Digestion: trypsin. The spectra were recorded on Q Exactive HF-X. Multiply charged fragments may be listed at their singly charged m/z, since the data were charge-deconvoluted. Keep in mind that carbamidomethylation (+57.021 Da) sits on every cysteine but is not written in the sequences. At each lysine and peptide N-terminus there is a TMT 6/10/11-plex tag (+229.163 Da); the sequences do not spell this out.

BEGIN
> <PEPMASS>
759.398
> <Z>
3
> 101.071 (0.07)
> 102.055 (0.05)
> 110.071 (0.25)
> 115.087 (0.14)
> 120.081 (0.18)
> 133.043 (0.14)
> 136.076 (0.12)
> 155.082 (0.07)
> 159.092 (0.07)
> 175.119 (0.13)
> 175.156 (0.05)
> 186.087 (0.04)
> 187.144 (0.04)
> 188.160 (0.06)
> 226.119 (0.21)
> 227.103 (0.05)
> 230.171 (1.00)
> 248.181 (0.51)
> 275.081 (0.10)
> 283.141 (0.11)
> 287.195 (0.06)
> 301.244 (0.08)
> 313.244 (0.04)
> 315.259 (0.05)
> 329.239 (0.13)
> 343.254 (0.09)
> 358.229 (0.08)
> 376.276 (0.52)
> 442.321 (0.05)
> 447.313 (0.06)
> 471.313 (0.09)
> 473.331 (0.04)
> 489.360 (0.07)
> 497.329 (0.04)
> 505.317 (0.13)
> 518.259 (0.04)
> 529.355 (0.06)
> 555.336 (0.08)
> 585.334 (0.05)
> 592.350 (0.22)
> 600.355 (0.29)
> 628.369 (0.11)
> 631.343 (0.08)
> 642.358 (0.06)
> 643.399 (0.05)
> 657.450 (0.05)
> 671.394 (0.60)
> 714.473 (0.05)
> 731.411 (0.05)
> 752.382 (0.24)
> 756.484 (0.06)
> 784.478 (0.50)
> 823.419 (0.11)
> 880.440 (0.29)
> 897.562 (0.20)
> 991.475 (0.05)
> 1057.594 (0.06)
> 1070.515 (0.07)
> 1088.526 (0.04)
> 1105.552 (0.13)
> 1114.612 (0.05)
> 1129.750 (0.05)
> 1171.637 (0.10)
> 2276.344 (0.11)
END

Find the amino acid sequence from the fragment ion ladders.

The 3+ precursor at m/z 759.398 corresponds to a neutral mass of 2275.172 Da.

Reading the y ions from the C-terminus, with water plus a proton (19.018) as the start:
y1 376.276: +357.258 = K(+229.16)
y2 505.317: +129.041 = E
y3 592.350: +87.033 = S
y4 752.382: +160.032 = C(+57.02)
y5 823.419: +71.037 = A
y6 880.440: +57.021 = G
y8 1105.552: +225.112 = tentatively P + Q, order unknown
Final y -> MH+: 1170.63 = a gap (residues unknown)

From a start of one proton (1.007), the b ions read from the N-terminal end:
b1 287.195: +286.188 = G with the terminal +229.16
b2 358.229: +71.034 = A
b3 471.313: +113.084 = L/I
b4 600.355: +129.042 = E
b5 671.394: +71.039 = A
b6 784.478: +113.084 = L/I
b7 897.562: +113.084 = L/I
b8 1057.594: +160.032 = C(+57.02)
b9 1114.612: +57.018 = G
b10 1171.637: +57.025 = G

Reading, N- to C-terminus: GALEALLCGG[gap 225.112]GACSEK (unresolved stretches are given as masses). Leu and Ile weigh the same, so both are written L.

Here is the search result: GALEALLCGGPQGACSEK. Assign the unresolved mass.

PQ accounts for the 225.112 gap (calc. 225.111).
The peptide's calculated mass is 2275.171 Da.

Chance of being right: 99%
Explained peaks:
y1 376.276
y2 505.317
y3 592.350
y4 752.382
y5 823.419
y6 880.440
y8 1105.552
b1 287.195
b2 358.229
b3 471.313
b4 600.355
b5 671.394
b6 784.478
b7 897.562
b8 1057.594
b9 1114.612
b10 1171.637
y7-NH3 991.475
y8-NH3 1088.526
a5 643.399
a6 756.484
internal-GP 155.082
internal-QG 186.087
internal-PQ 226.119
internal-CGG 275.081
internal-GPQ 283.141
immonium Q 101.071
immonium E 102.055
immonium C(cam) 133.043
whole tag 230.171